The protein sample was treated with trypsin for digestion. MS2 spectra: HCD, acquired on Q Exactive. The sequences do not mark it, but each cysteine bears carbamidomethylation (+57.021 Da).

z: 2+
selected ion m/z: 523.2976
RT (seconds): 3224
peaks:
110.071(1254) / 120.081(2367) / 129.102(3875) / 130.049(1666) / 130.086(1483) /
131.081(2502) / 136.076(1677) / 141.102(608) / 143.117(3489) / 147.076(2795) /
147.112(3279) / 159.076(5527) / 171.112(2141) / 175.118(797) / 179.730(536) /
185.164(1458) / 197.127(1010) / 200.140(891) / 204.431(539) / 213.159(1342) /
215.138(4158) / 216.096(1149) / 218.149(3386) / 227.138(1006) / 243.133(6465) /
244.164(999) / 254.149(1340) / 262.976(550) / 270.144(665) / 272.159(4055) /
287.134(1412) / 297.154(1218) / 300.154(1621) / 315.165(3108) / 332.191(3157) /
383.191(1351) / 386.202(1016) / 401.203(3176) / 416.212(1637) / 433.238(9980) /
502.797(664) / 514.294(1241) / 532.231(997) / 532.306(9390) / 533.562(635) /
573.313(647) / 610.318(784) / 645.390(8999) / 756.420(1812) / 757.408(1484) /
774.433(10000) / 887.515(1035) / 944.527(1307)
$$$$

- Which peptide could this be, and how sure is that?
  TGIEIVTNAK
Match probability: 0.99
Runners-up: -

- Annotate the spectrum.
  147.112	y(1)
218.149	y(2)
332.191	y(3)
433.238	y(4)
532.306	y(5)
645.390	y(6)
774.433	y(7)
887.515	y(8)
159.076	b(2)
272.159	b(3)
401.203	b(4)
129.102	y(1)-H2O
130.086	y(1)-NH3
200.140	y(2)-H2O
315.165	y(3)-NH3
416.212	y(4)-NH3
756.420	y(7)-H2O
757.408	y(7)-NH3
254.149	b(3)-H2O
383.191	b(4)-H2O
131.081	a(2)
244.164	a(3)
143.117	int. GI-CO
171.112	int. GI
185.164	int. IV-CO
213.159	int. IV
215.138	int. IE-CO
216.096	int. TN
243.133	int. IE
287.134	int. TNA
300.154	int. GIE
386.202	int. VTNA

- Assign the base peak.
  mz=774.433; ion=y(7); description=the last 7 residues (EIVTNAK), charge 1+